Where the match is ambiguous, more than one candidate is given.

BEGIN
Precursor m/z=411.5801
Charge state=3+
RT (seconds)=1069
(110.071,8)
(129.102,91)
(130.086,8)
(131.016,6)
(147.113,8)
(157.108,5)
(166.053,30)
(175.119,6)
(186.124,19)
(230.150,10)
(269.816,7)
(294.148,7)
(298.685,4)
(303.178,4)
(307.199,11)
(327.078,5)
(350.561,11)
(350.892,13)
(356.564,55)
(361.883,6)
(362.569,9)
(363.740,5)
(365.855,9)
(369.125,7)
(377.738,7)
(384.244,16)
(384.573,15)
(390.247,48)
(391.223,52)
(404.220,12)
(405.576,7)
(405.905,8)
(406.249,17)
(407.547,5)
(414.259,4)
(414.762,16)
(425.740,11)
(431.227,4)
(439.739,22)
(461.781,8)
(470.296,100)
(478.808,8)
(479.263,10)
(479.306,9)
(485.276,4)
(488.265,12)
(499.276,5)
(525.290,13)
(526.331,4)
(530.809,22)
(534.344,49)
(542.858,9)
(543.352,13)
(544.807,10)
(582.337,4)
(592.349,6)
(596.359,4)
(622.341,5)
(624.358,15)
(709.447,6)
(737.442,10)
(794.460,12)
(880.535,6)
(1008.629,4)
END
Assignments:
| m/z | ion |
|---|---|
| 166.05 | y1 +M[Oxidation] |
| 294.15 | y2 +K |
| 479.26 | y4 +GK |
| 592.35 | y5 +L |
| 157.11 | b2(2+) +RR |
| 414.26 | b3 +T |
| 377.74 | b6(2+) +QVL |
| 406.25 | b7(2+) +G |
| 470.30 | b8(2+) +K |
| 534.34 | b9(2+) +K |
| 230.15 | y2-CH4SO |
| 525.29 | b4-NH3 |
| 624.36 | b5-NH3 |
| 737.44 | b6-NH3 |
| 794.46 | b7-NH3 |
| 461.78 | b8-NH3(2+) |
| 390.25 | parent-CH4SO(3+) |
| 405.58 | parent-H2O(3+) |
| 405.91 | parent-NH3(3+) |
Best candidate: RRTQVLGKKM[Oxidation] 0.99
Modifications: oxidation on M10 | Formula: C51H97N19O14S | Precursor error: +0.1 ppm | Explained intensity: 39% | Backbone bonds with an ion: 7 of 9 | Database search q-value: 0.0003 | Taxon: Homo sapiens

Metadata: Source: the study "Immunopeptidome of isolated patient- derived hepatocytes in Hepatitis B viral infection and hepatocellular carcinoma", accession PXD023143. The origin of the sample is Homo sapiens. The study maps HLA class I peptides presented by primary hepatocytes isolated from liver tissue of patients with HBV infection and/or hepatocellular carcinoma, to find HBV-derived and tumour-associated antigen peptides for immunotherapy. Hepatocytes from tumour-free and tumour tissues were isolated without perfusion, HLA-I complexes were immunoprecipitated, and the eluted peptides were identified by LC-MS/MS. Recorded for this sample: extract: HLA-I bound peptides (immunoprecipitation). Data were acquired on peptides that had not been treated with a protease. Spectra were recorded on Orbitrap Fusion Lumos using HCD fragmentation.